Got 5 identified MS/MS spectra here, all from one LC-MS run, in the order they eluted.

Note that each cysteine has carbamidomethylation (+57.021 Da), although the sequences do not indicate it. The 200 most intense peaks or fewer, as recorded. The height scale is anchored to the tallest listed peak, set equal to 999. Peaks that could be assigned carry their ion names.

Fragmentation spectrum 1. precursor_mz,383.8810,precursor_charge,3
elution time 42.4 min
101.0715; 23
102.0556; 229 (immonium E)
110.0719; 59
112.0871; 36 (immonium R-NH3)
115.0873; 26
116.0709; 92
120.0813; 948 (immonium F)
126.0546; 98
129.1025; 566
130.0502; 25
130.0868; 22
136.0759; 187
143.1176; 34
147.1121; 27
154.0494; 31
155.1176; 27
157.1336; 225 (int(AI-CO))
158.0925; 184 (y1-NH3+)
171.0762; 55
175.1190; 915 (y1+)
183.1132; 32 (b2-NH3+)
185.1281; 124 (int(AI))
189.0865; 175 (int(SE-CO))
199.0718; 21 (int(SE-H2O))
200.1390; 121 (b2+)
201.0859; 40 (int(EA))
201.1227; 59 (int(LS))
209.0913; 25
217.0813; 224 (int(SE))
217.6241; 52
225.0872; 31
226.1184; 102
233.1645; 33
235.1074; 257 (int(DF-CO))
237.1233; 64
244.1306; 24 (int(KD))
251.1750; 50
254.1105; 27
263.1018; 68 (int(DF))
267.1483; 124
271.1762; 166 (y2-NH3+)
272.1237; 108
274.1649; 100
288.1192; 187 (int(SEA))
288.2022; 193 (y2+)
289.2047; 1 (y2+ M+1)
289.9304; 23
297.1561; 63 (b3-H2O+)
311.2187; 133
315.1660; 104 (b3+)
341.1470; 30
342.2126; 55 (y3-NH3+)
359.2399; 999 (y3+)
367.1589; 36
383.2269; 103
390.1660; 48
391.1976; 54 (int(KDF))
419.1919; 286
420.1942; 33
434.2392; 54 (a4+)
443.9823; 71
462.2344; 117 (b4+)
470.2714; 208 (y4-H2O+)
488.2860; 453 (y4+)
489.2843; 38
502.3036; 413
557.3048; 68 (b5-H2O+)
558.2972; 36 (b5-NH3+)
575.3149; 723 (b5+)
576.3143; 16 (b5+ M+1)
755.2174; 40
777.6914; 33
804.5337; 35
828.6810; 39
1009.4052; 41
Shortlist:
1) AKDFLSEAIR | confident
Formula: C51H84N14O16; Matched intensity: 68%

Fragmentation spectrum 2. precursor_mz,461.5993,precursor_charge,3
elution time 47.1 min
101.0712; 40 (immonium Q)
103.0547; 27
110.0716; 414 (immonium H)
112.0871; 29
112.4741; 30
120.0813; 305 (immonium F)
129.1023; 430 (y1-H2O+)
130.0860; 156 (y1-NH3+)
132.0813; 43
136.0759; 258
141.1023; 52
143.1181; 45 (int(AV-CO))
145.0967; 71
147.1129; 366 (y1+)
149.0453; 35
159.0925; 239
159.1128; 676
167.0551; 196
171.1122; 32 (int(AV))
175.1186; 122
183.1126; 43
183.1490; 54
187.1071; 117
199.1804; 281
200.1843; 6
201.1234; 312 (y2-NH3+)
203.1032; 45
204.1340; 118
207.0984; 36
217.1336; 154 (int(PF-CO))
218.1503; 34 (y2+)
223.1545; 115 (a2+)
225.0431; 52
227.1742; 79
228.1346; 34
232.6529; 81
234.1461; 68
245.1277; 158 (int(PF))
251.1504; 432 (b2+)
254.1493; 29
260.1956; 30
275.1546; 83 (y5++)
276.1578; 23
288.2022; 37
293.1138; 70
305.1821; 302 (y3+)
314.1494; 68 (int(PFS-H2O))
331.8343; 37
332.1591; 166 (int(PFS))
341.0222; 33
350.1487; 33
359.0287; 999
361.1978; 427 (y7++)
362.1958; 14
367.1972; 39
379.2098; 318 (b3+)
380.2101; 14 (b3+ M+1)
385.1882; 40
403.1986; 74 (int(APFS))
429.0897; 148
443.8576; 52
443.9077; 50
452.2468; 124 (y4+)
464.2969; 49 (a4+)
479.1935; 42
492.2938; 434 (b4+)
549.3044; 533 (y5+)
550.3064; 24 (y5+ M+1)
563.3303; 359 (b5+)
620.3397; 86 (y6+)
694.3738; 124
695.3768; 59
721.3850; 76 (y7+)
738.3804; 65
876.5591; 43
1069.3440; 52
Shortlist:
1) HLQIAVTAPFSAK | confident
Formula: C64H103N17O17; Matched intensity: 56%

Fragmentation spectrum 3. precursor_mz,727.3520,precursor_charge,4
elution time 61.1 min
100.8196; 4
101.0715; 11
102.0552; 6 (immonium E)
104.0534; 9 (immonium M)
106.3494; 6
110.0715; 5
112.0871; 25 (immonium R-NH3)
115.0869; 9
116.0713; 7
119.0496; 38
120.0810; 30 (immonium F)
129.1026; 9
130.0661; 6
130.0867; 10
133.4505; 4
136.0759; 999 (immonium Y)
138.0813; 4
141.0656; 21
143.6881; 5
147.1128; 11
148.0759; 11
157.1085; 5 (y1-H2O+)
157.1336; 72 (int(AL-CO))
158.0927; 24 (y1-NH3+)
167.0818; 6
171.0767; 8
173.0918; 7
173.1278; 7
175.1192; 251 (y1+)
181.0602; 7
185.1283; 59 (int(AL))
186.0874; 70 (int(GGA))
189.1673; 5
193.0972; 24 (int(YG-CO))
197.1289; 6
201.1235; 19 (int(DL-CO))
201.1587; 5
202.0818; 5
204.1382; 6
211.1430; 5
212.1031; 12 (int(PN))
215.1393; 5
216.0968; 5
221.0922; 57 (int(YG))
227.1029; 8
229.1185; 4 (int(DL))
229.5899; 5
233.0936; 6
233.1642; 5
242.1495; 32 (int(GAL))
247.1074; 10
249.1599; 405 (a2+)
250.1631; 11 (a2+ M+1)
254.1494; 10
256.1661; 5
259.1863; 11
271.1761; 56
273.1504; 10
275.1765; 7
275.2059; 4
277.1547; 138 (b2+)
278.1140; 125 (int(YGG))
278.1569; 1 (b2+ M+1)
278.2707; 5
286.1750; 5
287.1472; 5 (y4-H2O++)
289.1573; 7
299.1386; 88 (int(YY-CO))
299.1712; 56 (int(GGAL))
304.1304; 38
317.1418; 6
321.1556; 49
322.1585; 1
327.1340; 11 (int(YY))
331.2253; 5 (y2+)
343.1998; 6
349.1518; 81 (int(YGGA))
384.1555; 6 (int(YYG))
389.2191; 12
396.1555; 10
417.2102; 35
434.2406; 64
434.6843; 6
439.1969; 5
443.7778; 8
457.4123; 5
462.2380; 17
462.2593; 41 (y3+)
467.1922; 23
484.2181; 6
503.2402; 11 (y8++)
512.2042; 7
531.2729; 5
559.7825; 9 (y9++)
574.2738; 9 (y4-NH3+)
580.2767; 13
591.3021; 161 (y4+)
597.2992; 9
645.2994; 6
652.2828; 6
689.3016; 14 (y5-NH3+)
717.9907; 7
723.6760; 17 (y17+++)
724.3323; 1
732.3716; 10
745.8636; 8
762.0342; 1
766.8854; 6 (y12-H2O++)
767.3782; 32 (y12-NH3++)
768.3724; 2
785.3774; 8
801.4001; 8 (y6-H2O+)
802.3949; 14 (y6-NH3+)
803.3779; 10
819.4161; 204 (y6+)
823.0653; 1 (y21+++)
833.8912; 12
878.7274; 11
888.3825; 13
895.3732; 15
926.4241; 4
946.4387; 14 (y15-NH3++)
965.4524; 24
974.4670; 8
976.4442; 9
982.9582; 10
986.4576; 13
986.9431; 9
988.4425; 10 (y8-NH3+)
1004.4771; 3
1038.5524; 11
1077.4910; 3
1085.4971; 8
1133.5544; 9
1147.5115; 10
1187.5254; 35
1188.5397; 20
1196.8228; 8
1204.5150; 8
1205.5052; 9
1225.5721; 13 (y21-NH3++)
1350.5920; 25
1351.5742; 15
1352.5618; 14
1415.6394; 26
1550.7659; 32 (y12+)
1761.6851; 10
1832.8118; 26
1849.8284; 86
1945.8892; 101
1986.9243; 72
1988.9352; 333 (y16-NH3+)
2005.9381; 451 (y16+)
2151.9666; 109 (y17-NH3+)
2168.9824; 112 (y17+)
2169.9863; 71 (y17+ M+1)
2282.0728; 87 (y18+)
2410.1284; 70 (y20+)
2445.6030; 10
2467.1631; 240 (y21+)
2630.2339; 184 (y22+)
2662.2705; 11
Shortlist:
1) IYYGGALYPNEDRFEIADLDEMRR | confident
Formula: C129H192N34O41S; Matched intensity: 77%

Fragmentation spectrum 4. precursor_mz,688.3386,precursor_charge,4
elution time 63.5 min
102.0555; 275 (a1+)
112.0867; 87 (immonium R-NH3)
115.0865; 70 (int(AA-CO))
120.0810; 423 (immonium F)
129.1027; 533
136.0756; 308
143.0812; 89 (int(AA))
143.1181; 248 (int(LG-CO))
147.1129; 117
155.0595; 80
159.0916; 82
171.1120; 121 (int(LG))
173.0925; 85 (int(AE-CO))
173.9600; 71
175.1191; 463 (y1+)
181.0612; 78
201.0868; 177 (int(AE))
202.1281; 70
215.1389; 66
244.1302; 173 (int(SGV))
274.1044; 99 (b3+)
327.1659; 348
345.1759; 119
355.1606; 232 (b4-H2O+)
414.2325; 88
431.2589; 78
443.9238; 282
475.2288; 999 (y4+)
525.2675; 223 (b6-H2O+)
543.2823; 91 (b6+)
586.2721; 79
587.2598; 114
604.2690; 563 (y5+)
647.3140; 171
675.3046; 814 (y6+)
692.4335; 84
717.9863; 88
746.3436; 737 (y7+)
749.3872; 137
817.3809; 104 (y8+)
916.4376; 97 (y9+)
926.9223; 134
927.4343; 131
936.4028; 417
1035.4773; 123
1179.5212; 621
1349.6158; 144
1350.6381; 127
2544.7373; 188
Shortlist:
1) ESGVLGISGVSSDFRDIDVAAAEGNER | probable
Formula: C114H184N34O45; Matched intensity: 56%

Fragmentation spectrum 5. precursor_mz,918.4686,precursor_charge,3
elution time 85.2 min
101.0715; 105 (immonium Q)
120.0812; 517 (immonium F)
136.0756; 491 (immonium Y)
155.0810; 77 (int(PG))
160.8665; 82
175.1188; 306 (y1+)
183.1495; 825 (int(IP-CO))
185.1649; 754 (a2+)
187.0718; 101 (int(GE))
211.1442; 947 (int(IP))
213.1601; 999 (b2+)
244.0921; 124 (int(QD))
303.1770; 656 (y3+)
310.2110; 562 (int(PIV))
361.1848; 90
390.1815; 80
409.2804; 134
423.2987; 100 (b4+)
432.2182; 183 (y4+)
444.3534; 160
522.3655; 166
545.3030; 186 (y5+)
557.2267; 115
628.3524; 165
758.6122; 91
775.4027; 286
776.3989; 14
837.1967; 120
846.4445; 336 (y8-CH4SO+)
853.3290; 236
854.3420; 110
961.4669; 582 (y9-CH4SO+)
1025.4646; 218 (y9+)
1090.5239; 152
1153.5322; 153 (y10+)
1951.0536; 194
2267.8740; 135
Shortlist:
1) VLIPIVPGSFGEYDLQDAFM(+15.99)LEGAR | probable
Formula: C126H193N29O38S; Matched intensity: 78%

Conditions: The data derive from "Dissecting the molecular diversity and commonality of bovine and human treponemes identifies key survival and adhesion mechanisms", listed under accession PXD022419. Cleaved with trypsin. Note that the instrument was Q Exactive.